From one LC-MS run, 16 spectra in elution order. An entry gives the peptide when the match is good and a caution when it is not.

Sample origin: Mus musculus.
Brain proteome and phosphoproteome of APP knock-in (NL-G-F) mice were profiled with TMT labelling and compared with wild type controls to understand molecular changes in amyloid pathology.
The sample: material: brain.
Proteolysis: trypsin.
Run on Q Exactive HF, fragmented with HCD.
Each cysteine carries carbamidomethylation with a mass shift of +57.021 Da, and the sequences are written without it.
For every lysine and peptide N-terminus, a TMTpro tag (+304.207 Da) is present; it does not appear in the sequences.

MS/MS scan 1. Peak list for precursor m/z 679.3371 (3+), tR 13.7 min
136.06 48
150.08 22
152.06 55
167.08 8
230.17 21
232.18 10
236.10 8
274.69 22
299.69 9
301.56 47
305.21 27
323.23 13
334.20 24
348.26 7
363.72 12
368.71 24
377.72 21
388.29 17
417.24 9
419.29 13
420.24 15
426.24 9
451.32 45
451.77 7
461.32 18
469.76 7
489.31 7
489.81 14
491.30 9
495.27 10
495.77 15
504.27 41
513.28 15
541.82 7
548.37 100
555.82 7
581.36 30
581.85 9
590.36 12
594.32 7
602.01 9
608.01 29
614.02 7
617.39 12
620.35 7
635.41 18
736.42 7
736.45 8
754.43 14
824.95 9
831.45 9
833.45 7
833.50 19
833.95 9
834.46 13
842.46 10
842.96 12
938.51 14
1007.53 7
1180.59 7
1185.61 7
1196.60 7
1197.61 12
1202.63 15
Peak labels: y1 = 451.32; y2 = 548.37; y2 2+ = 274.69; y3 = 635.41; y4 = 736.45; y5 = 833.50; b1 = 461.32; b2 2+ = 299.69; y3-H2O = 617.39; y6-H3PO4 2+ = 451.77; b3-H3PO4 2+ = 334.20; b4-H3PO4 = 754.43; b4-H3PO4 2+ = 377.72; b5-H3PO4 2+ = 426.24; b6-H3PO4 = 938.51; b6-H3PO4 2+ = 469.76; intact tag = 305.21
Candidates, best first:
  RHS(ph)SPSS(ph)PTSPK	favoured
  RHSS(ph)PSS(ph)PTSPK	outside chance
These differ only in where the modification sits.
Species: Mus musculus

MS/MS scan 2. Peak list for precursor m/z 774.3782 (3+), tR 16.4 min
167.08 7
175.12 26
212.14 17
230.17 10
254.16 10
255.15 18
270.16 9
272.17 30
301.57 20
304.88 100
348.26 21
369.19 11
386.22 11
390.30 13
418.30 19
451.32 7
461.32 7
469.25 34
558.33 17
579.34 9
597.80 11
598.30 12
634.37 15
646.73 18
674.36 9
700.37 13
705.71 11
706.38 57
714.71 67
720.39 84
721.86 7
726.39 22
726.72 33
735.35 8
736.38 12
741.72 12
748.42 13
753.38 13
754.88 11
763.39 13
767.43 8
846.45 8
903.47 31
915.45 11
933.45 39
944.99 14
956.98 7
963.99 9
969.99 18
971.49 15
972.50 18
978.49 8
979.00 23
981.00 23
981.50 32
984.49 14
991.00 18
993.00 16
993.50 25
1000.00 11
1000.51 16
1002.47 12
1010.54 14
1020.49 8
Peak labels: y1 = 175.12; y2 = 272.17; y3 = 386.22; b1 = 418.30; b3 = 634.37; b4 = 748.42; b7 2+ = 579.34; y2-H2O = 254.16; y2-NH3 = 255.15; y3-NH3 = 369.19; y4-CH4SO = 469.25; y5-CH4SO = 598.30; y6-CH4SO = 735.35; y8-CH4SO = 933.45; b10-NH3 2+ = 753.38; a1 = 390.30; prec-H3PO4 3+ = 741.72
Candidates, best first:
  ISENPRRS(ph)PTHEM(ox)NPR	uncertain
  ISENPRRSPT(ph)HEM(ox)NPR	outside chance
These differ only in where the modification sits.
Species: Mus musculus

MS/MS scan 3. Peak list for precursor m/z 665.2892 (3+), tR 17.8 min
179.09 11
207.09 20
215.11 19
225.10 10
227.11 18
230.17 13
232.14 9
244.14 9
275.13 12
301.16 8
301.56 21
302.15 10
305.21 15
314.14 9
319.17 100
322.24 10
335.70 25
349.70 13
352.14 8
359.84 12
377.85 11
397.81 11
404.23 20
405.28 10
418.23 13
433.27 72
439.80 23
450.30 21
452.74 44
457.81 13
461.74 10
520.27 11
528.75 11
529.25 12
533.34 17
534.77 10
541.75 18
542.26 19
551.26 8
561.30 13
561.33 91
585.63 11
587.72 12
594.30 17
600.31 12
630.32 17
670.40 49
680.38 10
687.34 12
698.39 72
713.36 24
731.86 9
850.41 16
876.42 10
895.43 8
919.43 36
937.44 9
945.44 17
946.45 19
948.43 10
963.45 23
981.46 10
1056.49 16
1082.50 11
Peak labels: y2 = 232.14; y3 = 319.17; y5 = 561.30; b1 = 433.27; b2 = 561.33; b3 = 698.39; b3 2+ = 349.70; b4 2+ = 418.23; b5 2+ = 461.74; y2-NH3 = 215.11; y3-H2O = 301.16; y3-NH3 = 302.15; y6-H3PO4 = 630.32; b3-H2O = 680.38; b5-H2O 2+ = 452.74; a1 = 405.28; a2 = 533.34; a3 = 670.40; HS-H2O internal = 207.09; HS internal = 225.10; SR internal = 244.14; HH internal = 275.13; intact tag = 305.21
Candidates, best first:
  QQHHSY(ph)TS(ph)LESRG	outside chance
  QQHHS(ph)YTS(ph)LESRG	outside chance
  QQHHSYT(ph)S(ph)LESRG	outside chance
These differ only in where the modification sits.
Species: Mus musculus

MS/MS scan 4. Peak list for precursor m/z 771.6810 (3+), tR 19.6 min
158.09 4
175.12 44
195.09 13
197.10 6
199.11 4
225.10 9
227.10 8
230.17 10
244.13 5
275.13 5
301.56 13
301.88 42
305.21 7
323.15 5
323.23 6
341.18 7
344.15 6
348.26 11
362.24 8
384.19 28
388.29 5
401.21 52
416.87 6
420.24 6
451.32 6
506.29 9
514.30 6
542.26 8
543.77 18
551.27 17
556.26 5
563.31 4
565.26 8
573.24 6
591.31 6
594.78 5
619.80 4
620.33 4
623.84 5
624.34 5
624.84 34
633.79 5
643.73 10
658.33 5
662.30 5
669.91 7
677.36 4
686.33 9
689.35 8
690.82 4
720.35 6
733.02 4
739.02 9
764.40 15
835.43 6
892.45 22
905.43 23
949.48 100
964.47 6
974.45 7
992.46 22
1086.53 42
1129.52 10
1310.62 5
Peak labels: y1 = 175.12; y3 = 401.21; y4 = 514.30; y5 = 677.36; y6 = 764.40; y7 = 835.43; y8 = 892.45; y9 = 949.48; y10 = 1086.53; y10 2+ = 543.77; y12 = 1310.62; b1 = 362.24; b3 = 506.29; b4 = 563.31; b5 = 620.33; y1-NH3 = 158.09; y3-NH3 = 384.19; b6-H3PO4 = 689.35; b8-H3PO4 = 905.43; b9-H3PO4 = 992.46; b10-H3PO4 = 1129.52; b10-H3PO4 2+ = 565.26; b11-H3PO4 2+ = 633.79; b12-H3PO4 2+ = 662.30; b13-H3PO4 2+ = 690.82; prec-H3PO4 3+ = 739.02; HG internal = 195.09; SH-CO internal = 197.10; PE-CO internal = 199.11; SH internal = 225.10; PE internal = 227.10; HH internal = 275.13; HGGA internal = 323.15; intact tag = 305.21
Candidates, best first:
  GGSGGS(ph)TDSHHGGASYIPER	favoured
  GGSGGST(ph)DSHHGGASYIPER	outside chance
These differ only in where the modification sits.
Species: Mus musculus

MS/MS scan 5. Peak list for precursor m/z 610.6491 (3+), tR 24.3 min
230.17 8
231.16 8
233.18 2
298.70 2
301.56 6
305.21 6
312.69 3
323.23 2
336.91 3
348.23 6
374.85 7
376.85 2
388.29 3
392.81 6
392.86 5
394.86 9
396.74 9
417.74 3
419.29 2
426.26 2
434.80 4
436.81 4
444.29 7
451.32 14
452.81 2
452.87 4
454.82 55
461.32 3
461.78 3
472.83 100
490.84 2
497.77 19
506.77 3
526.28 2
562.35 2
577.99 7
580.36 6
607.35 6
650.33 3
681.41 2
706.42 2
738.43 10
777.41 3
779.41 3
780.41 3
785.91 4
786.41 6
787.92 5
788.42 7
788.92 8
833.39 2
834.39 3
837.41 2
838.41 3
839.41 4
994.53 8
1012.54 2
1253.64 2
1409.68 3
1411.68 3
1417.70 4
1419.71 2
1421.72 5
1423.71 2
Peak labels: y1 = 451.32; y2 = 580.36; y3 = 681.41; y4 = 738.43; b1 = 461.32; b1 2+ = 231.16; b2 2+ = 312.69; y2-H2O = 562.35; b2-NH3 = 607.35; b3-NH3 = 706.42; b4-H3PO4 2+ = 396.74; b6-H3PO4 = 994.53; b6-H3PO4 2+ = 497.77; b7-H3PO4 2+ = 526.28; prec-H3PO4 3+ = 577.99; intact tag = 305.21
Candidates, best first:
  RYVS(ph)SDGTEK	probable
Molecular formula: C63[13C]14H127N16[15N]4O28P; Error: +2.0 ppm; Species: Mus musculus

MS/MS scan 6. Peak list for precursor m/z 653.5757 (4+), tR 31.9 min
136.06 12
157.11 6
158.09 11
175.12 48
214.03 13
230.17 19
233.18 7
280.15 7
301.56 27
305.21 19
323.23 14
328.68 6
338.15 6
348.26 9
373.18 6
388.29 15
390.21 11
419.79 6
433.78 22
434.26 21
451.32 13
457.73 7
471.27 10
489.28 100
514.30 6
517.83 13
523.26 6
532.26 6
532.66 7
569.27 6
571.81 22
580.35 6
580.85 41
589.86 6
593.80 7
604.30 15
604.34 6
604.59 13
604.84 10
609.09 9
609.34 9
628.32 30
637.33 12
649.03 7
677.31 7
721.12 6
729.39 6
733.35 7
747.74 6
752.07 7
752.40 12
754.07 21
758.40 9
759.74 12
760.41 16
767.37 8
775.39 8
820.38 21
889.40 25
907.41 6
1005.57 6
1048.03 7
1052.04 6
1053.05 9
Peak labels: y1 = 175.12; y3 = 390.21; y4 = 489.28; y5 = 604.30; y6 = 733.35; y7 = 820.38; y11 2+ = 677.31; b1 = 434.26; b2 2+ = 433.78; b4 2+ = 517.83; y1-H2O = 157.11; y1-NH3 = 158.09; y3-NH3 = 373.18; y4-H2O = 471.27; y8-H3PO4 = 889.40; y9-H3PO4 2+ = 523.26; y11-H3PO4 2+ = 628.32; b6-H3PO4 2+ = 580.85; intact tag = 305.21
Candidates, best first:
  EKPAGS(ph)PIRS(ph)SEDVSQR	probable
  EKPAGS(ph)PIRSS(ph)EDVSQR	outside chance
These differ only in where the modification sits.
Molecular formula: C91[13C]14H179N27[15N]4O41P2; Error: +1.4 ppm; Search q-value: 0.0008; Species: Mus musculus

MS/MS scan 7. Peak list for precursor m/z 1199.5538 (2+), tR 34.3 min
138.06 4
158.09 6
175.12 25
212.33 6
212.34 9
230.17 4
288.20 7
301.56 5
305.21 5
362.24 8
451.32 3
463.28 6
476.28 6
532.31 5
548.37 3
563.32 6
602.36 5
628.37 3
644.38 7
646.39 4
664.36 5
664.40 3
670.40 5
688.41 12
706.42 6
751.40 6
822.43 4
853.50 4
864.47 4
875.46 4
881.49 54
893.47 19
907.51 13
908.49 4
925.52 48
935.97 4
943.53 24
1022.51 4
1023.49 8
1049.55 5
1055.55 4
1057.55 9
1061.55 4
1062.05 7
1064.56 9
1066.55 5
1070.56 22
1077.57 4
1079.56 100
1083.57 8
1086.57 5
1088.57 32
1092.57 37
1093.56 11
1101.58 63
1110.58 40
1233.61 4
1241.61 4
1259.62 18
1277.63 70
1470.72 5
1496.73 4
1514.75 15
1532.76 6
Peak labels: y1 = 175.12; y2 = 288.20; y4 = 476.28; y5 = 563.32; y6 = 664.36; y7 = 751.40; y8 = 822.43; y9 = 893.47; y10 = 1022.51; y11 = 1093.56; y13 = 1277.63; b1 = 362.24; b2 = 463.28; y1-NH3 = 158.09; y9-H2O = 875.46; y13-H2O = 1259.62; y16-H3PO4 = 1514.75; b3-H3PO4 = 532.31; b4-H3PO4 = 688.41; b7-H3PO4 = 1023.49; intact tag = 305.21
Candidates, best first:
  GTS(ph)RPGT(ph)PSAEAASTSSTLR	favoured
  GTS(ph)RPGTPS(ph)AEAASTSSTLR	outside chance
  GTSRPGT(ph)PS(ph)AEAASTSSTLR	outside chance
These differ only in where the modification sits.
Species: Mus musculus

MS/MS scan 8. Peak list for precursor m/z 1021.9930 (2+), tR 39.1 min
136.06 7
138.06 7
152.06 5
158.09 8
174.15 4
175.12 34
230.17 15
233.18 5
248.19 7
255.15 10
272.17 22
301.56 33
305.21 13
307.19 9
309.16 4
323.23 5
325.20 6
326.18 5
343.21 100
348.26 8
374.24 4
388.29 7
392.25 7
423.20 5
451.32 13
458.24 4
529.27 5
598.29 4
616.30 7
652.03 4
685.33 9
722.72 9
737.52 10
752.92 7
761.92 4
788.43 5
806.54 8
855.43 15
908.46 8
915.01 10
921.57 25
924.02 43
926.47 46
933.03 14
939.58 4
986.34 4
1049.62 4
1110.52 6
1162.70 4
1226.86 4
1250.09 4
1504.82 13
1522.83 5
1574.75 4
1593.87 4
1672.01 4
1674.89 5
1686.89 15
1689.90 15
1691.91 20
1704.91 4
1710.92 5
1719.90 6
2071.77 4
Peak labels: y1 = 175.12; y2 = 272.17; y3 = 343.21; y4 = 458.24; y5 = 529.27; y6 = 616.30; b1 = 737.52; y1-NH3 = 158.09; y2-NH3 = 255.15; y3-H2O = 325.20; y3-NH3 = 326.18; y6-H2O = 598.29; y7-H3PO4 = 685.33; y9-H3PO4 = 855.43; y10-H3PO4 = 926.47; b2-H3PO4 = 806.54; b3-H3PO4 = 921.57; b5-H3PO4 = 1049.62; b6-H3PO4 = 1162.70; intact tag = 305.21
Candidates, best first:
  KS(ph)DAGIS(ph)SADAPR	favoured
  KS(ph)DAGISS(ph)ADAPR	outside chance
These differ only in where the modification sits.
Species: Mus musculus

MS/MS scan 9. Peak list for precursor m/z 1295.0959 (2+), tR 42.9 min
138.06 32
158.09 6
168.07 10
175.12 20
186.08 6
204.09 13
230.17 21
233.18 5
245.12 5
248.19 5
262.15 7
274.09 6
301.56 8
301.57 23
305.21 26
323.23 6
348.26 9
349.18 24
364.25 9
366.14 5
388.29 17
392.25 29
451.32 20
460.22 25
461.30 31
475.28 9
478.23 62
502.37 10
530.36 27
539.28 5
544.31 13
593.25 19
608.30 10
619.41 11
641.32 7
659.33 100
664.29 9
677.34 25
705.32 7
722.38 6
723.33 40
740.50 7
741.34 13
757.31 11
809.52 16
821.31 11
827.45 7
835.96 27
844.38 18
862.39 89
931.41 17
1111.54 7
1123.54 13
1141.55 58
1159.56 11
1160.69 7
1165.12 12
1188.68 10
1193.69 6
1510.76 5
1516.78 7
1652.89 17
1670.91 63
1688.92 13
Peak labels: y1 = 175.12; y2 = 262.15; y3 = 349.18; y4 = 478.23; y5 = 593.25; y6 = 664.29; y8 = 862.39; b1 = 392.25; b2 = 539.28; b4 = 821.31; y1-NH3 = 158.09; y2-NH3 = 245.12; y4-H2O = 460.22; y8-H2O = 844.38; y9-H3PO4 = 931.41; y11-H3PO4 = 1141.55; y13-H3PO4 = 1670.91; y13-H3PO4 2+ = 835.96; b2-CH4SO = 475.28; b3-H3PO4 = 608.30; b4-H3PO4 = 723.33; b4-CH4SO = 757.31; a1 = 364.25; PK-CO internal = 502.37; PK internal = 530.36; PKPL internal = 740.50; intact tag = 305.21
Candidates, best first:
  SM(ox)S(ph)DPKPLS(ph)PTADESSR	secure
Molecular formula: C89[13C]14H173N23[15N]4O43P2S; Error: +1.7 ppm; Species: Mus musculus

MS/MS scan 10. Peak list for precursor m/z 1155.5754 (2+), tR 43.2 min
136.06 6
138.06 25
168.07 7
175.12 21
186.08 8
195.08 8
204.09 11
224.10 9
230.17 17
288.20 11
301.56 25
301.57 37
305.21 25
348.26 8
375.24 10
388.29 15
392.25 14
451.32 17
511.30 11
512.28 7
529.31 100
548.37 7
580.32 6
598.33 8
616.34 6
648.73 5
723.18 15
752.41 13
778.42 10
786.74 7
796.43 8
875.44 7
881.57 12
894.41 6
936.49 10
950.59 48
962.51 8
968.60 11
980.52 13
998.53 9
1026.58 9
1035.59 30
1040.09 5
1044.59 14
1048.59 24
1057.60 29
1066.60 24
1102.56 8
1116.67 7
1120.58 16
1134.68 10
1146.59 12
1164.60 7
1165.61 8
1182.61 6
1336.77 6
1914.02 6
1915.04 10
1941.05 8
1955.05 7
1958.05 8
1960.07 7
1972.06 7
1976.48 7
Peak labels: y1 = 175.12; y2 = 288.20; y3 = 375.24; y5 = 529.31; y8 = 894.41; b1 = 392.25; b3 = 881.57; b4 = 968.60; y5-H2O = 511.30; y5-NH3 = 512.28; y6-H3PO4 = 598.33; y8-H3PO4 = 796.43; y10-H3PO4 = 980.52; b4-H2O = 950.59; b6-H3PO4 = 1134.68; intact tag = 305.21
Candidates, best first:
  SGKSPS(ph)PSPTS(ph)PGSLR	uncertain
  SGKS(ph)PSPSPTS(ph)PGSLR	uncertain
These differ only in where the modification sits.
Species: Mus musculus

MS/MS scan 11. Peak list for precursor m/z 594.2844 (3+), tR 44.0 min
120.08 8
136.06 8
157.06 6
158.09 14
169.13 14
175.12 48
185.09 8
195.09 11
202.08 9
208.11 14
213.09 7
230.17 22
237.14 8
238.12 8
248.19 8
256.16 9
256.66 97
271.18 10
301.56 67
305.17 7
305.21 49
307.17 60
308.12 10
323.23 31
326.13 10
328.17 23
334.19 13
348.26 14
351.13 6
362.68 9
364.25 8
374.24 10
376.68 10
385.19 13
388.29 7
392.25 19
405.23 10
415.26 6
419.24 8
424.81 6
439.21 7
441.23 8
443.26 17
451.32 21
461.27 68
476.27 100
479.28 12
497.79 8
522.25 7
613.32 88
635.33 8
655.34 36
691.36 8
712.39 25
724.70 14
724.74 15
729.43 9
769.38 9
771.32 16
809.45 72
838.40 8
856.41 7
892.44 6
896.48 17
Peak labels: y1 = 175.12; y3 = 419.24; y4 = 476.27; y5 = 613.32; y5 2+ = 307.17; y6 = 712.39; y7 = 809.45; y7 2+ = 405.23; b1 = 392.25; b2 = 479.28; b4 = 691.36; y1-NH3 = 158.09; y2-NH3 = 271.18; b2-H2O = 461.27; a1 = 364.25; SP internal = 185.09; HG internal = 195.09; PD internal = 213.09; VH internal = 237.14; HGM internal = 326.13; PVH internal = 334.19; HGML internal = 439.21; PVHGM internal = 522.25; PVHGML internal = 635.33; intact tag = 305.21
Candidates, best first:
  SSPDNS(ph)PVHGMLR	uncertain
  SS(ph)PDNSPVHGMLR	uncertain
These differ only in where the modification sits.
Species: Mus musculus

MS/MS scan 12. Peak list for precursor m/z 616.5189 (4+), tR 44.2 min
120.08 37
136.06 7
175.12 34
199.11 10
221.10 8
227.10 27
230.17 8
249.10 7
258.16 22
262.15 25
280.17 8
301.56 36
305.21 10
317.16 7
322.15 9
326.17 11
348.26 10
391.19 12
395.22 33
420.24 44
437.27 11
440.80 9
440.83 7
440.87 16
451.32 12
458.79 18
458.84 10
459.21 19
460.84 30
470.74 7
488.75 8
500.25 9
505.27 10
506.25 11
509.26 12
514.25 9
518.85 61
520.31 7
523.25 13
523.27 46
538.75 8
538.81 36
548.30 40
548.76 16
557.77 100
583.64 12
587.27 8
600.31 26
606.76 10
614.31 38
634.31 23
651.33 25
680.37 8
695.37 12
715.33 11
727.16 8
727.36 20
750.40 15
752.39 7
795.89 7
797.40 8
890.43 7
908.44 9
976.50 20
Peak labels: y1 = 175.12; y2 = 322.15; y3 = 459.21; y4 = 587.27; y5 = 715.33; b1 = 420.24; b2 = 548.30; b3 = 695.37; b4 = 752.39; y2-CH4SO = 258.16; y3-CH4SO = 395.22; y4-CH4SO = 523.27; y5-CH4SO = 651.33; y6-CH4SO = 750.40; y8-CH4SO = 976.50; b6-H3PO4 = 908.44; b7-H3PO4 2+ = 523.25; b8-H3PO4 2+ = 606.76; a2 = 520.31; PEV internal = 326.17; imm F = 120.08; intact tag = 305.21
Candidates, best first:
  DQFGSS(ph)HS(ph)LPEVQQHM(ox)R	uncertain
  DQFGS(ph)SHS(ph)LPEVQQHM(ox)R	uncertain
These differ only in where the modification sits.
Species: Mus musculus

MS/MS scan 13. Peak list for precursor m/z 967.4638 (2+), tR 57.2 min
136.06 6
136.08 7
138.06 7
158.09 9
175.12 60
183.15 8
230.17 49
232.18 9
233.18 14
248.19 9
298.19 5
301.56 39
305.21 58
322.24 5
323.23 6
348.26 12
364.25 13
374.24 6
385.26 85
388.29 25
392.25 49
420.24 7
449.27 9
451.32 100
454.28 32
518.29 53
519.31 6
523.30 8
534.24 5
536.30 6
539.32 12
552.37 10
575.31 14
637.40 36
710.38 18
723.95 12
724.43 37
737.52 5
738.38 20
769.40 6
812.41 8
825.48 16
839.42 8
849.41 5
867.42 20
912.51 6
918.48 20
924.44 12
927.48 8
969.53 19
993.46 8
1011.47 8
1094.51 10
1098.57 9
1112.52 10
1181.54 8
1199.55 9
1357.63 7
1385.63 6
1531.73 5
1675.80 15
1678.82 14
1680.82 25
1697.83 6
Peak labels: y1 = 451.32; y2 = 637.40; y3 = 724.43; y4 = 825.48; y5 = 912.51; y6 = 969.53; y7 = 1098.57; b1 = 392.25; b2 = 449.27; b3-H3PO4 = 518.29; b4-H3PO4 = 575.31; b5-H3PO4 = 738.38; b6-H3PO4 = 867.42; b7-H3PO4 = 924.44; b8-H3PO4 = 1011.47; b9-H3PO4 = 1112.52; b10-H3PO4 = 1199.55; b11-H3PO4 = 1385.63; a1 = 364.25; prec-H3PO4 2+ = 918.48; imm Y = 136.08; intact tag = 305.21
Candidates, best first:
  SGS(ph)GYEGSTSWK	secure
Molecular formula: C69[13C]14H127N16[15N]4O30P; Error: +0.8 ppm; Species: Mus musculus

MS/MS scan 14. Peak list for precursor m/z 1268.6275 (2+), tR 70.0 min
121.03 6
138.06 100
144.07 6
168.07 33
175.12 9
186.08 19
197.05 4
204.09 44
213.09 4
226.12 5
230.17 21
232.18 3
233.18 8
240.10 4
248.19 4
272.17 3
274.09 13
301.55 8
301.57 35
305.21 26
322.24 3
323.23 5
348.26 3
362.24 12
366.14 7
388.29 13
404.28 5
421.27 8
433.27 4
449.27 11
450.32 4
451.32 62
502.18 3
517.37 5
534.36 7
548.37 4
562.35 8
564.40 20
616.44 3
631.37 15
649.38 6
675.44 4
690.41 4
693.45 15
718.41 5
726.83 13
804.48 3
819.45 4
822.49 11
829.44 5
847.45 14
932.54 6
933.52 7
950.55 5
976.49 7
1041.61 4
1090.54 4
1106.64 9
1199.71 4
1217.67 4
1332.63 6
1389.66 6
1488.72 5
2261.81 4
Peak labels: y1 = 451.32; y2 = 564.40; y3 = 693.45; y4 = 822.49; y5 = 950.55; y7 = 1106.64; b1 = 362.24; b2 = 449.27; b3 = 562.35; b4 = 649.38; y3-H2O = 675.44; y4-H2O = 804.48; y5-H2O = 932.54; y5-NH3 = 933.52; y8-NH3 = 1217.67; b4-H2O = 631.37; b5-H3PO4 = 718.41; b6-H3PO4 = 847.45; b7-H3PO4 = 976.49; b8-H3PO4 = 1090.54; b10-H3PO4 = 1332.63; b11-H3PO4 = 1389.66; b12-H3PO4 = 1488.72; a2 = 421.27; a3 = 534.36; intact tag = 305.21
Candidates, best first:
  GSLSS(ph)EENNQGVQEELK	probable
  GSLS(ph)SEENNQGVQEELK	outside chance
These differ only in where the modification sits.
Molecular formula: C90[13C]14H173N24[15N]4O42P; Error: +2.1 ppm; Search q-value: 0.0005; Species: Mus musculus

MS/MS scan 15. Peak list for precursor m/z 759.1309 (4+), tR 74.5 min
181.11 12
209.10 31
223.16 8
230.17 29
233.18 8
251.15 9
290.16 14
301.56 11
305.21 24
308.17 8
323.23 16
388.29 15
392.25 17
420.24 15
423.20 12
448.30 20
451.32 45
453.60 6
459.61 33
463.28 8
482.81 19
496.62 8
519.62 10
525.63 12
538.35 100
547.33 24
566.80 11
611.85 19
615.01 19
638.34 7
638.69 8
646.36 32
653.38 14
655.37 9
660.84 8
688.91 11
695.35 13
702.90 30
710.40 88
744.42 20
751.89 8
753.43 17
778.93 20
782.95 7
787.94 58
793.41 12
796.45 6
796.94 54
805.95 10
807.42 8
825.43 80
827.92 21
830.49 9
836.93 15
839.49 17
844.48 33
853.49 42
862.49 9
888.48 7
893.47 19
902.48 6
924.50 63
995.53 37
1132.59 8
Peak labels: y1 = 451.32; y2 = 538.35; y3 = 653.38; y4 = 710.40; y5 = 825.43; y6 = 924.50; y7 = 995.53; y8 = 1132.59; y8 2+ = 566.80; b1 = 392.25; b2 = 463.28; b3 2+ = 448.30; b6 2+ = 660.84; y5-H2O = 807.42; b4-H3PO4 2+ = 482.81; b5-H3PO4 2+ = 547.33; b6-H3PO4 2+ = 611.85; b7-H3PO4 2+ = 695.35; b8-H3PO4 2+ = 751.89; b11-H3PO4 2+ = 902.48; HA-CO internal = 181.11; HA internal = 209.10; LH-CO internal = 223.16; LH internal = 251.15; HAV internal = 308.17; HAVD internal = 423.20; intact tag = 305.21
Candidates, best first:
  SAKS(ph)EES(ph)LTSLHAVDGDSK	favoured
  SAKS(ph)EESLTS(ph)LHAVDGDSK	outside chance
  SAKS(ph)EESLT(ph)SLHAVDGDSK	outside chance
These differ only in where the modification sits.
Species: Mus musculus

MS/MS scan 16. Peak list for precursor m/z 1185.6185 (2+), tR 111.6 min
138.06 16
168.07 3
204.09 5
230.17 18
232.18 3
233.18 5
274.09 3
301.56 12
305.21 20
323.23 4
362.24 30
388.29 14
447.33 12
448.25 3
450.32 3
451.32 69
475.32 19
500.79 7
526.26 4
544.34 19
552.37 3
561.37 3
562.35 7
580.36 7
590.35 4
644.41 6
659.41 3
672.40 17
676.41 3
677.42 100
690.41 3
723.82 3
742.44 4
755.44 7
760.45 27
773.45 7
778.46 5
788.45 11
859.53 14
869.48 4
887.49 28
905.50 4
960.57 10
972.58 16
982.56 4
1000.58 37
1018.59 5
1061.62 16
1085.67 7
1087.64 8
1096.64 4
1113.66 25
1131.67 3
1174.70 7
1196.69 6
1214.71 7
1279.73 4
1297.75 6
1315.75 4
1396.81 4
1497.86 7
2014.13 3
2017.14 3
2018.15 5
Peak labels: y1 = 451.32; y2 = 580.36; y3 = 677.42; b1 = 362.24; b2 = 475.32; b3 = 562.35; b4 = 690.41; y3-H2O = 659.41; y4-H3PO4 = 760.45; y5-H3PO4 = 859.53; y6-H3PO4 = 960.57; y7-H3PO4 = 1061.62; y8-H3PO4 = 1174.70; b3-H2O = 544.34; b4-H2O = 672.40; b5-H3PO4 = 773.45; b6-H3PO4 = 887.49; b7-H3PO4 = 1000.58; b8-H3PO4 = 1113.66; b9-H3PO4 = 1214.71; b10-H3PO4 = 1315.75; a2 = 447.33; intact tag = 305.21
Candidates, best first:
  GISQT(ph)NLITTVT(ph)PEK	probable
  GIS(ph)QTNLITTVT(ph)PEK	outside chance
These differ only in where the modification sits.
Molecular formula: C85[13C]14H172N20[15N]4O37P2; Error: +3.5 ppm